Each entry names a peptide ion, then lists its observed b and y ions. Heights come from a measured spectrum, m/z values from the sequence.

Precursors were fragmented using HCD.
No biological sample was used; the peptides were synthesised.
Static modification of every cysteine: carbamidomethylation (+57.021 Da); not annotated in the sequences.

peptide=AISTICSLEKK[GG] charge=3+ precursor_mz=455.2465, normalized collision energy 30
185.128 43 b2+
261.156 2 y1+
272.160 9 b3+
373.208 5 b4+
389.251 48 y2+
439.724 21 y6++
486.292 4 b5+
496.266 20 y7++
518.293 40 y3+
546.790 2 y8++
590.306 12 y9++
631.377 25 y4+
718.409 77 y5+
733.355 3 b7+
846.439 1 b8+
878.440 100 y6+
991.524 23 y7+
1092.572 1 y8+

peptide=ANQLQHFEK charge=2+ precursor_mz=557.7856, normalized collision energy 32
147.113 49 y1+
186.087 58 b2+
276.155 22 y2+
314.146 62 b3+
401.216 3 y6++
423.224 57 y3+
427.230 13 b4+
465.246 15 y7++
522.267 41 y8++
555.289 4 b5+
560.283 87 y4+
688.341 59 y5+
692.347 14 b6+
801.425 100 y6+
839.416 12 b7+
929.484 39 y7+
968.458 15 b8+
1043.527 5 y8+

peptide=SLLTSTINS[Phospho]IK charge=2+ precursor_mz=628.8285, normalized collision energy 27
147.113 12 y1+
201.123 70 b2+
314.207 26 b3+
415.255 17 b4+
427.195 3 y3+
528.770 17 y9++
541.238 7 y4+
654.322 10 y5+
755.370 19 y6+
842.402 60 y7+
943.450 100 y8+
1056.534 61 y9+

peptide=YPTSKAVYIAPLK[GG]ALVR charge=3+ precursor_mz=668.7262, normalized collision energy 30
175.119 7 y1+
261.123 5 b2+
274.187 5 y2+
350.727 1 y5++
362.171 2 b3+
387.271 4 y3+
407.269 3 y6++
455.737 5 b8++
455.795 100 y7++
458.309 15 y4+
491.314 17 y8++
512.279 4 b9++
547.798 3 b10++
577.298 3 b5+
596.324 1 b11++
648.335 3 b6+
700.446 21 y5+
747.404 10 b7+
778.488 1 y13++
813.531 13 y6+
822.004 1 y14++
872.528 2 y15++
910.583 85 y7+
921.054 3 y16++
1023.551 9 b9+
1094.588 12 b10+
1257.768 2 y10+

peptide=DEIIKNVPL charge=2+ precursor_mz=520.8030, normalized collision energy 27
229.155 100 y2+
245.077 42 b2+
328.223 2 y3+
358.161 20 b3+
398.768 4 y7++
471.245 9 b4+
570.361 16 y5+
599.340 3 b5+
683.445 22 y6+
713.383 12 b6+
796.529 10 y7+
812.451 48 b7+

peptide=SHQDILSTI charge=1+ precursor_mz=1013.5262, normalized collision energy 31
225.098 64 b2+
353.157 40 b3+
468.184 100 b4+
581.268 92 b5+
694.352 41 b6+
781.384 13 b7+
882.432 4 b8+

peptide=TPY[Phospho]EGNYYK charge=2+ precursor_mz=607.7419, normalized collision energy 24
147.113 8 y1+
199.108 8 b2+
310.176 7 y2+
442.137 2 b3+
473.239 2 y3+
508.692 1 y7++
557.218 100 y8++
571.180 3 b4+
644.304 6 y5+
742.244 3 b6+
773.346 7 y6+
905.308 8 b7+
1016.376 20 y7+
1068.371 4 b8+
1113.429 5 y8+

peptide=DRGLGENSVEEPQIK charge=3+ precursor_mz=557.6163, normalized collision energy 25
147.113 7 y1+
243.158 3 y4++
260.197 4 y2+
314.656 1 b6++
371.678 5 b7++
372.200 2 y6++
415.194 26 b8++
421.735 8 y7++
464.728 3 b9++
485.308 26 y4+
499.262 3 b5+
522.272 1 y9++
529.249 3 b10++
593.770 1 b11++
614.351 16 y5+
628.305 12 b6+
706.326 1 b13++
742.348 13 b7+
743.393 100 y6+
829.380 32 b8+
842.462 13 y7+
928.448 7 b9+
929.494 6 y8+
1186.533 1 b11+